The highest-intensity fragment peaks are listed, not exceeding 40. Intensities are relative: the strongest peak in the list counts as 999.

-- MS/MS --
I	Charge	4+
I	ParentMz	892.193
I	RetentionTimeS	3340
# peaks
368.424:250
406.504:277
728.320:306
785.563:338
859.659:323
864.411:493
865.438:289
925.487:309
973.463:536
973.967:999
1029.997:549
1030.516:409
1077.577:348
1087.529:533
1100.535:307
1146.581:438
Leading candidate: VVVSNIENYGAFVDIGNDIEGFLHVSEISWDK, probability 0.60
What each peak is: 864.411 is y7 | 973.463 is y17++ | 973.967 is y17++ M+1 | 1029.997 is y18++ | 1087.529 is y19++ | 1100.535 is y9 | 1146.581 is b11

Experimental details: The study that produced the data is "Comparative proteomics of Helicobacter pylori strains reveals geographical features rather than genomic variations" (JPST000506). Sample details: organism: Helicobacter pylori. Digestion protease: trypsin.